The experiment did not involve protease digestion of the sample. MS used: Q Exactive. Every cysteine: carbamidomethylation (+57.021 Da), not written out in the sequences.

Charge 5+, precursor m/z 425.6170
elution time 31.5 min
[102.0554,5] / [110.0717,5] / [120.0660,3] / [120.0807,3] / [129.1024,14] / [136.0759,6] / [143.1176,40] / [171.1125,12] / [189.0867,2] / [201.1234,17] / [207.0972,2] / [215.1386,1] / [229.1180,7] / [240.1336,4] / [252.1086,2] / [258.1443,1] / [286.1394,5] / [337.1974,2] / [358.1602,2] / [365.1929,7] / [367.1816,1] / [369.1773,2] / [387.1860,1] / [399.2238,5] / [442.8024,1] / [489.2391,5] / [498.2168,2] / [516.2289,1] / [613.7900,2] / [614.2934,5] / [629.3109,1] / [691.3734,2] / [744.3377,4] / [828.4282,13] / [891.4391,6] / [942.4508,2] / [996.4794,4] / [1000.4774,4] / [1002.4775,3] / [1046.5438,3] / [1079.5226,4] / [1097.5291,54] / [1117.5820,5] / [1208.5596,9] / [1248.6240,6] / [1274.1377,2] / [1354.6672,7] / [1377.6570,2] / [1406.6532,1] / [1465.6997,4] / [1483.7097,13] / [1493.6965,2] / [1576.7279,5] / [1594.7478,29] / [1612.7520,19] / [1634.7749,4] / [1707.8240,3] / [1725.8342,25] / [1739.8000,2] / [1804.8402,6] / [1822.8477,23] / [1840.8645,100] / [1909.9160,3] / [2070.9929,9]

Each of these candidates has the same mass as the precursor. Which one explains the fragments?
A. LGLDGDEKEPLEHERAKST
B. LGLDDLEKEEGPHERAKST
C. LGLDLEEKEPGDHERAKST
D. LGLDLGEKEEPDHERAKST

C, that is, LGLDLEEKEPGDHERAKST. Series b and y, matched ions: 9 for A, 9 for B, 15 for C and 10 for D.

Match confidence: 0.99
Peak identities: 102.0554 is y(1)-H2O, 110.0717 is immonium H, 120.0660 is y(1), 143.1176 is a(2), 171.1125 is b(2), 189.0867 is y(2)-H2O, 201.1234 is int LD-CO, 207.0972 is y(2), 229.1180 is int LD, 240.1336 is int EK-H2O, 258.1443 is int EK, 286.1394 is int GLD, 358.1602 is int DLE, 369.1773 is int EEK-H2O, 387.1860 is int EEK, 399.2238 is b(4), 516.2289 is int EEKE, 613.7900 is y(11)++, 614.2934 is y(16)+++, 691.3734 is y(6), 828.4282 is y(7), 1000.4774 is y(9), 1079.5226 is y(10)-H2O, 1097.5291 is y(10), 1208.5596 is y(11)-H2O, 1354.6672 is y(12), 1465.6997 is y(13)-H2O, 1483.7097 is y(13), 1594.7478 is y(14)-H2O, 1612.7520 is y(14), 1707.8240 is y(15)-H2O, 1725.8342 is y(15), 1822.8477 is y(16)-H2O, 1840.8645 is y(16)